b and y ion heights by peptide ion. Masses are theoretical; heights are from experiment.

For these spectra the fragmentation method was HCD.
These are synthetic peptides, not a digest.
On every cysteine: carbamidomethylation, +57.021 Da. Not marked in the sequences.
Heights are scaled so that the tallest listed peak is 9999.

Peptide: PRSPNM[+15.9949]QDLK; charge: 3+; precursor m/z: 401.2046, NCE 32
650.318 -- 1952 <y5>
552.777 -- 2256 <y9++>
552.289 -- 5576 <b5>
503.282 -- 2129 <y4>
375.224 -- 2485 <y3>
350.166 -- 1428 <b6++>
341.193 -- 5810 <b3>
276.648 -- 2756 <b5++>
260.197 -- 8398 <y2>
254.161 -- 5302 <b2>
171.100 -- 862 <b3++>
147.113 -- 9999 <y1>

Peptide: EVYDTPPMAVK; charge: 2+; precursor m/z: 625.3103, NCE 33
1021.502 -- 3266 <y9>
858.439 -- 2688 <y8>
743.412 -- 4145 <y7>
642.364 -- 9999 <y6>
545.312 -- 2494 <y5>
448.259 -- 385 <y4>
321.686 -- 363 <y6++>
317.218 -- 964 <y3>
246.181 -- 724 <y2>
229.118 -- 1902 <b2>
147.113 -- 2883 <y1>

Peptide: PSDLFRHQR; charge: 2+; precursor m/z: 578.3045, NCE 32
981.490 -- 2685 <b8>
716.373 -- 1471 <b6>
529.778 -- 965 <y8++>
491.249 -- 843 <b8++>
486.262 -- 1405 <y7++>
440.236 -- 2442 <y3>
428.749 -- 9999 <y6++>
413.203 -- 606 <b4>
303.178 -- 723 <y2>
300.119 -- 2025 <b3>
185.092 -- 1108 <b2>
175.119 -- 6469 <y1>

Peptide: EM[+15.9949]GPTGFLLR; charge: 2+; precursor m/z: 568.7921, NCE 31
860.499 -- 9999 <y8>
849.381 -- 25 <b8>
803.477 -- 2756 <y7>
706.425 -- 2507 <y6>
605.377 -- 5634 <y5>
548.355 -- 1649 <y4>
504.271 -- 331 <y9++>
430.753 -- 526 <y8++>
402.242 -- 1882 <y7++>
401.287 -- 2137 <y3>
353.716 -- 26 <y6++>
334.107 -- 177 <b3>
288.203 -- 1494 <y2>
277.085 -- 1053 <b2>
175.119 -- 1732 <y1>

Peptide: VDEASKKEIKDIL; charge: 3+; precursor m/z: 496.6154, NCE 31
858.529 -- 477 <y7>
730.435 -- 420 <y6>
694.885 -- 9999 <y12++>
678.872 -- 538 <b12++>
637.372 -- 4663 <y11++>
601.392 -- 252 <y5>
572.850 -- 1941 <y10++>
564.817 -- 1676 <b10++>
537.332 -- 731 <y9++>
493.816 -- 196 <y8++>
488.308 -- 502 <y4>
444.227 -- 144 <b8++>
429.768 -- 138 <y7++>
360.213 -- 168 <y3>
344.145 -- 270 <b3>
245.186 -- 570 <y2>
215.103 -- 2162 <b2>
132.102 -- 1633 <y1>

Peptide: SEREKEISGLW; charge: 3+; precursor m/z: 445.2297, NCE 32
1016.501 -- 2563 <b9>
872.447 -- 1164 <b7>
759.363 -- 3088 <b6>
630.321 -- 1878 <b5>
508.754 -- 2159 <b9++>
502.226 -- 983 <b4>
480.243 -- 456 <b8++>
436.727 -- 1551 <b7++>
380.185 -- 1192 <b6++>
373.183 -- 640 <b3>
217.082 -- 849 <b2>
205.097 -- 9999 <y1>

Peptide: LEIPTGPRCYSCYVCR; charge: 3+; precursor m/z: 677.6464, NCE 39
1167.438 -- 1311 <y8>
1007.407 -- 1130 <y7>
959.424 -- 597 <y15++>
894.903 -- 1753 <y14++>
844.344 -- 1371 <y6>
838.361 -- 9062 <y13++>
789.834 -- 2741 <y12++>
757.312 -- 793 <y5>
739.310 -- 1882 <y11++>
710.800 -- 546 <y10++>
597.281 -- 825 <y4>
434.218 -- 909 <y3>
335.150 -- 723 <y2>
243.134 -- 9999 <b2>
175.119 -- 3557 <y1>

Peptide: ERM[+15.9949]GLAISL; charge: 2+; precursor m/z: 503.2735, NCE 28
874.445 -- 1670 <b8>
787.413 -- 8534 <b7>
674.329 -- 6489 <b6>
603.292 -- 1078 <b5>
490.208 -- 80 <b4>
437.726 -- 783 <b8++>
433.186 -- 53 <b3>
403.255 -- 77 <y4>
394.210 -- 433 <b7++>
337.668 -- 600 <b6++>
332.218 -- 329 <y3>
302.150 -- 118 <b5++>
286.151 -- 105 <b2>
219.134 -- 9999 <y2>
132.102 -- 2457 <y1>

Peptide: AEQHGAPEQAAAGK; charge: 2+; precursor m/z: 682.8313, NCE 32
1218.550 -- 763 <b13>
1161.528 -- 1983 <b12>
1090.491 -- 2070 <b11>
1036.517 -- 3576 <y11>
1019.454 -- 1825 <b10>
948.417 -- 1424 <b9>
899.458 -- 9330 <y10>
842.437 -- 2448 <y9>
820.358 -- 1225 <b8>
771.400 -- 9999 <y8>
691.316 -- 458 <b7>
647.313 -- 556 <y13++>
594.263 -- 7348 <b6>
582.791 -- 1509 <y12++>
581.268 -- 290 <b12++>
545.749 -- 1344 <b11++>
545.304 -- 967 <y6>
523.226 -- 2749 <b5>
518.762 -- 7841 <y11++>
510.231 -- 3413 <b10++>
474.712 -- 2510 <b9++>
466.204 -- 3530 <b4>
417.246 -- 1622 <y5>
410.683 -- 274 <b8++>
346.208 -- 2983 <y4>
346.162 -- 153 <b7++>
329.146 -- 1221 <b3>
275.171 -- 4965 <y3>
204.134 -- 5815 <y2>
201.087 -- 1332 <b2>
147.113 -- 1686 <y1>